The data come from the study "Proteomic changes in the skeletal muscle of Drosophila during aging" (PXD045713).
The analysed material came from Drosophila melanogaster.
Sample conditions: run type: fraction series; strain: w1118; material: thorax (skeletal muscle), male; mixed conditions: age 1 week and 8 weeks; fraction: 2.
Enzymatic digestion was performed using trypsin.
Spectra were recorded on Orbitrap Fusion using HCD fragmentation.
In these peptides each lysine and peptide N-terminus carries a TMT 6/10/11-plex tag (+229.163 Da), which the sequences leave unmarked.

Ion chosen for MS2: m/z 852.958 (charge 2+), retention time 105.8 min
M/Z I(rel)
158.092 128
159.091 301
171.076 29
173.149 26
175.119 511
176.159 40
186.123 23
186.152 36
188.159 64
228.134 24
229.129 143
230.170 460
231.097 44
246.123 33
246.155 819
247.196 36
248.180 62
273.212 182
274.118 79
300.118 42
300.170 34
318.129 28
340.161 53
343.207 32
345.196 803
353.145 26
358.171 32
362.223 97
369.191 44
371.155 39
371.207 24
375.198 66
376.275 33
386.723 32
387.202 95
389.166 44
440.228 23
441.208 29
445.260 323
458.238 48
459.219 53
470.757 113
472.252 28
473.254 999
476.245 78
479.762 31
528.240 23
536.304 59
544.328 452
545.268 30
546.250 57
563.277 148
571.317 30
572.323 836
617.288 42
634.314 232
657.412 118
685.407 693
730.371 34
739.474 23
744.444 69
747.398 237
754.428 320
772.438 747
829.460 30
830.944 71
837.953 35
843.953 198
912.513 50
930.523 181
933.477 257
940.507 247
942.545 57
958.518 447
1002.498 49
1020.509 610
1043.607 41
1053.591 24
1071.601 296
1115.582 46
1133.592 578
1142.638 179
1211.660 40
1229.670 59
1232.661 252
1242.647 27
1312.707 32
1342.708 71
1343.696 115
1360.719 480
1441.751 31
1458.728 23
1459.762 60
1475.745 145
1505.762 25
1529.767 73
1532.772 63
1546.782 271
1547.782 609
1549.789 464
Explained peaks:
y1+ +R	175.119
y2+ +A	246.155
y3+ +E	375.198
y4+ +T	476.245
y5+ +S	563.277
y6+ +A	634.314
y7+ +L	747.398
y8+ +W	933.477
y9+ +S	1020.509
y10+ +L	1133.592
y11+ +V	1232.661
y12+ +Q	1360.719
b1+ +D	345.196
b2+ +Q	473.254
b3+ +V	572.323
b4+ +L	685.407
b5+ +S	772.438
b6+ +W	958.518
b7+ +L	1071.601
b8+ +A	1142.638
b9+ +S	1229.670
b11+ +TE	1459.762
y1-NH3+	158.092
y2-NH3+	229.129
y3-NH3+	358.171
y4-H2O+	458.238
y4-NH3+	459.219
y5-H2O+	545.268
y5-NH3+	546.250
y6-NH3+	617.288
y7-NH3+	730.371
y9-H2O+	1002.498
y10-H2O+	1115.582
y12-H2O+	1342.708
y12-NH3+	1343.696
b5-H2O+	754.428
b6-H2O+	940.507
b7-H2O+	1053.591
b9-H2O+	1211.660
b10-H2O+	1312.707
b11-H2O+	1441.751
a2+	445.260
a3+	544.328
a4+	657.412
a5+	744.444
a6+	930.523
a7+	1043.607
precursor-H2O++	843.953
QV internal	228.134
TE internal	231.097
SW-CO internal	246.123
SW internal	274.118
STE-H2O internal	300.118
WL internal	300.170
STE internal	318.129
LSW-H2O internal	369.191
WLA internal	371.207
LSW internal	387.202
ASTE internal	389.166
Imm-W	159.091
whole tag	230.170
Top hit: DQVLSWLASTEAR
Est. probability: 99%
Next best: n/a
PTMs: only the fixed ones
Share of listed intensity explained: 81%
Source protein: Short stop, isoform H (shot, A1Z9J3)
Location: 5530-5542
Stretches of unproven order: none